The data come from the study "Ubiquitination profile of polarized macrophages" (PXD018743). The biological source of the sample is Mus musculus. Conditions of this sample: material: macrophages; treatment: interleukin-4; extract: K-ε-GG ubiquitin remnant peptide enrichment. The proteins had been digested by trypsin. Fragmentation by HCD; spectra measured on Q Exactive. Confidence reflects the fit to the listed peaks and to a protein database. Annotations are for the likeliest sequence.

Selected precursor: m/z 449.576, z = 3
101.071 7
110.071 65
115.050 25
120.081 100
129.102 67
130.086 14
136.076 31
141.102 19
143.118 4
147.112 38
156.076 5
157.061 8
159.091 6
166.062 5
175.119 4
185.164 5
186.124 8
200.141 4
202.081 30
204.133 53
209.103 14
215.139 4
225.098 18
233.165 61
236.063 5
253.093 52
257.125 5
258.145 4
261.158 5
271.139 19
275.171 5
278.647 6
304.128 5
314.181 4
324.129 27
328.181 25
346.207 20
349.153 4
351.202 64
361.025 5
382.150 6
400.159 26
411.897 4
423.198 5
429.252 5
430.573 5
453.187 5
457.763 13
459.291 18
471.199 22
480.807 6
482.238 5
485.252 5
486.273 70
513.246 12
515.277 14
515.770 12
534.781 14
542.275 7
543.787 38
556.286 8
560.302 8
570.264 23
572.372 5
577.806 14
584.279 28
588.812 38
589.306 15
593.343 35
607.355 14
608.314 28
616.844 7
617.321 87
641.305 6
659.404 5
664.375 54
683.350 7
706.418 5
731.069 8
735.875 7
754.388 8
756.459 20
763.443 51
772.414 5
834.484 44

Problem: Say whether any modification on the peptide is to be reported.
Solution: Yes, it carries a diglycine remnant of ubiquitin on K8.

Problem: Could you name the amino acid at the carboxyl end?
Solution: K = lysine.

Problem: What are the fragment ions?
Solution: 147.112 y_1 +K, 204.133 y_2 +G, 351.202 y_3 +F, 593.343 y_4 +K[GG], 664.375 y_5 +A, 763.443 y_6 +V, 834.484 y_7 +A, 486.273 y_8²⁺ +H, 543.787 y_9²⁺ +D, 617.321 y_10²⁺ +F, 261.158 b_2 +LF, 513.246 b_4 +DH, 257.125 b_4²⁺, 584.279 b_5 +A, 683.350 b_6 +V, 754.388 b_7 +A, 129.102 y_1-H2O, 130.086 y_1-NH3, 186.124 y_2-H2O, 534.781 y_9-H2O²⁺, 608.314 y_10-H2O²⁺, 233.165 a_2, 485.252 a_4, 556.286 a_5, 209.103 internal HA, 225.098 internal DH-CO, 253.093 internal DH, 314.181 internal AK[GG], 324.129 internal DHA, 400.159 internal FDH, 423.198 internal DHAV, 471.199 internal FDHA, 110.071 imm(H), 120.081 imm(F)

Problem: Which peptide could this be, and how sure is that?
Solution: LFDHAVAK[GG]FGK
Estimated confidence: 0.99
Next best: n/a

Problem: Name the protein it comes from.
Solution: Long-chain-fatty-acid--CoA ligase 4 (Acsl4, Q9QUJ7), residues 82 to 92.

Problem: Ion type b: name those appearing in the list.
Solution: b2, b4, b5, b6 and b7.